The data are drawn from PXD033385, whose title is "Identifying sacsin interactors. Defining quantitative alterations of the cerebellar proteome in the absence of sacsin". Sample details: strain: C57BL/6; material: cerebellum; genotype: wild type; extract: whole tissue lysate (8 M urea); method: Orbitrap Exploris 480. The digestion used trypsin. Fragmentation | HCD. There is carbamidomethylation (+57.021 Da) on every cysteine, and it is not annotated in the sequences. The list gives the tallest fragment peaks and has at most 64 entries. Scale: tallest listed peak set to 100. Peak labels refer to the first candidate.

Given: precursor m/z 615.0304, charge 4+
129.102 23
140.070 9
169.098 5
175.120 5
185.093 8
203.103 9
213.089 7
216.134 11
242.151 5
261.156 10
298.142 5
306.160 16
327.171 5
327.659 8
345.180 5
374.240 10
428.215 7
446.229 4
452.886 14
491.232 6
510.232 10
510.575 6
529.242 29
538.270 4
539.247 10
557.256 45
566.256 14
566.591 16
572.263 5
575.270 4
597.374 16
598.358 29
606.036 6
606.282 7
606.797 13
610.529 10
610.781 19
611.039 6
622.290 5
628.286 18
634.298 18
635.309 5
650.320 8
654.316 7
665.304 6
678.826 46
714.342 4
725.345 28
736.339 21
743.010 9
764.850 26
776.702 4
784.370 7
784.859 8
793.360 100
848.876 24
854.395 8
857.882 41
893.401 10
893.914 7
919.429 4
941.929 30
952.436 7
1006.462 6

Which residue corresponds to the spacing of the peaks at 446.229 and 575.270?
gap=129.041; residue=glutamate (E); residue mass=129.043

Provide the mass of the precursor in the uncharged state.
The value is 2456.092 Da, the product of (m/z − 1.00728) and 4.

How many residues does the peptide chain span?
The peptide is 23 residues long.

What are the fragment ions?
793.360 = y15(2+); 678.826 = y12(2+); 557.256 = b5-H2O; 857.882 = y16(2+); 941.929 = y18(2+); 529.242 = y15(3+); 725.345 = b7-H2O; 764.850 = y14(2+); 848.876 = y16-H2O(2+); 736.339 = y13(2+); 610.781 = p-NH3(4+); 628.286 = y18(3+); 634.298 = y5; 306.160 = y2; 452.886 = y12(3+); 606.797 = y10(2+); 216.134 = internal SK; 893.401 = y17(2+); 510.232 = y14(3+); 610.529 = p-H2O(4+); 743.010 = y21(3+); 203.103 = a2; 854.395 = b8-H2O; 327.659 = b6-H2O(2+); 650.320 = y11(2+); 654.316 = b6-H2O; 428.215 = b4-H2O; 213.089 = b2-H2O; 491.232 = y13(3+); 175.120 = y1; 345.180 = internal SKE; 298.142 = internal EPA; 572.263 = y16(3+); 169.098 = internal PA; 446.229 = b4; 776.702 = y22(3+); 575.270 = b5; 919.429 = y8; 538.270 = y9(2+)

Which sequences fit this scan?
ETSKEPAEGGDGSHRLGDAQEMR
Confidence in the match: 0.99